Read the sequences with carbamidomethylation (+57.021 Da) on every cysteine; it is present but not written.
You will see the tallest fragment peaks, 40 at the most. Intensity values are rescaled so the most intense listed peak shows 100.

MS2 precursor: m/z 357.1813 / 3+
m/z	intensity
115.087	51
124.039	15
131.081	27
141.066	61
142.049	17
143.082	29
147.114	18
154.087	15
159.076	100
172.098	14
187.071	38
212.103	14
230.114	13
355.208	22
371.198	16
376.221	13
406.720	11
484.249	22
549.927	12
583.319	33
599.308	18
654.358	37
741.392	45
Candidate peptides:
1. GEAASAVEHAK | 99%
Modifications: none
Precursor mass error: +1.9 ppm
Explained intensity: 68%
Bonds covered: 8 of 10
Measured neutral mass: 1068.522 Da
Order not fixed by the main ion series: G1-E2, H9-A10
Identified fragments:
mz,ion
147.114,y1
355.208,y3
484.249,y4
583.319,y5
654.358,y6
741.392,y7
371.198,y7++
406.720,y8++
187.071,b2
159.076,a2
230.114,a3
115.087,int(AA-CO)
143.082,int(AA)

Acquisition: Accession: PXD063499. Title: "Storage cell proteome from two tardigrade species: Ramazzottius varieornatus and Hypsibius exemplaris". Organisms in this study: Ramazzottius varieornatus and Hypsibius exemplaris. Proteins were cut into peptides with trypsin. Instrument: Orbitrap Exploris 480; fragmentation: HCD.